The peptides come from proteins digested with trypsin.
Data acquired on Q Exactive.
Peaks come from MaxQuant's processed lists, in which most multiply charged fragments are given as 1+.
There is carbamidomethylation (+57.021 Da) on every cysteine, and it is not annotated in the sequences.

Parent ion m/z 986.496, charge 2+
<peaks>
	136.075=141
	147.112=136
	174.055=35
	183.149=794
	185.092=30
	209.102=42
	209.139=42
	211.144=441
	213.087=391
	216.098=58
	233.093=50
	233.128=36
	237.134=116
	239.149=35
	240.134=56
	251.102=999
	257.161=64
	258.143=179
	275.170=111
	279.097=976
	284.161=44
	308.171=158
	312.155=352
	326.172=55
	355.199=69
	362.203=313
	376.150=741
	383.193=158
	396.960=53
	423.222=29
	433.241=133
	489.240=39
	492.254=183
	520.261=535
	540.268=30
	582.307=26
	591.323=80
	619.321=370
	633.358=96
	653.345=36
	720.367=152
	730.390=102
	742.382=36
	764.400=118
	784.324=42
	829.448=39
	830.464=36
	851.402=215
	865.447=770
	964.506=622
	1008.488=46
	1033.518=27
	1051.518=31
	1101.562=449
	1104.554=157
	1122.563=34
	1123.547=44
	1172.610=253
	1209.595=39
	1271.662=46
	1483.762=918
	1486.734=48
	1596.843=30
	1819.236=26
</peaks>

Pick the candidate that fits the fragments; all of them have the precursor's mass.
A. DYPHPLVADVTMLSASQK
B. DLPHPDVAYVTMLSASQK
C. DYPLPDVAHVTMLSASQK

Answer: C, DYPLPDVAHVTMLSASQK. b and y ions with a match: 14 for A, 10 for B and 18 for C.

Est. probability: 99%
Assigned peaks:
251.10: a2
279.10: b2
1483.76: y14
183.15: int. PL-CO
865.45: y8
376.15: b3
964.51: y9
1101.56: y10
211.14: int. PL
213.09: int. PD
619.32: int. PDVAHV
312.16: int. PDV
362.20: y3
1172.61: y11
258.14: y2-NH3
383.19: int. PDVA
308.17: int. VAH
136.08: immonium Y
147.11: y1
433.24: y4
764.40: y7
237.13: int. HV
275.17: y2
633.36: y6
257.16: y2-H2O
216.10: int. SQ
326.17: int. LPD
233.09: int. TM
1008.49: b9
1271.66: y12
209.14: int. HV-CO
209.10: int. AH
489.24: b4
742.38: y14++
1596.84: y15
185.09: int. PD-CO
423.22: int. PLPD